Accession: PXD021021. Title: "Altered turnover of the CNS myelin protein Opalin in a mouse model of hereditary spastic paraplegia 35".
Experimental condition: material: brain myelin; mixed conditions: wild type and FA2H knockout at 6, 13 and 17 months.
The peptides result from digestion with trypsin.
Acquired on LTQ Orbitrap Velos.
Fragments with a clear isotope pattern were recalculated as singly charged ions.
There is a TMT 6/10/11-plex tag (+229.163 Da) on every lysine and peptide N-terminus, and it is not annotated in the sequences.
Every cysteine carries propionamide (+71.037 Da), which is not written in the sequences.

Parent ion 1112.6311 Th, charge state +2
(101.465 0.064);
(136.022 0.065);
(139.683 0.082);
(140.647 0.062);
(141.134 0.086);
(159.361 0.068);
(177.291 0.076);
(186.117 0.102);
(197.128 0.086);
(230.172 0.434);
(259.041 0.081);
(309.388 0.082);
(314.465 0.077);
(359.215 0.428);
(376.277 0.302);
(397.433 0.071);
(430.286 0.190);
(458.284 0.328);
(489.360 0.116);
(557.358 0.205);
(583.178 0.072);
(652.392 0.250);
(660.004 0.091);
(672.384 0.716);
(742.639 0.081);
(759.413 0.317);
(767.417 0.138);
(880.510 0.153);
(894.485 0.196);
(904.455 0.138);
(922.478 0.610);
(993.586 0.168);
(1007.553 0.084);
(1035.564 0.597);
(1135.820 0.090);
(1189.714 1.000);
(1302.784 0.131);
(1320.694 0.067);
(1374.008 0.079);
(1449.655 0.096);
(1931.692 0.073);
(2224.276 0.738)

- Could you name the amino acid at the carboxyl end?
  Lysine, i.e. K.

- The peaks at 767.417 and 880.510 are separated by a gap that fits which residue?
  A gap of 113.093 fits leucine or isoleucine (L/I), residue mass 113.084.

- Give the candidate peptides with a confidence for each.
  #1 EVVDSYLPVILDM[+31.9898]IK | probable

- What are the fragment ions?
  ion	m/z
PV internal	197.128
intact tag	230.172
b1+	359.215
y1+	376.277
a2+	430.286
b2+	458.284
y2+	489.360
b3+	557.358
y3+	652.392
b4+	672.384
b5+	759.413
y4+	767.417
y5+	880.510
a6+	894.485
b6-H2O+	904.455
b6+	922.478
y6+	993.586
b7+	1035.564
y8+	1189.714
y9+	1302.784
precursor+	2224.276

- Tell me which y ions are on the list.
  y1, y2, y3, y4, y5, y6, y8 and y9.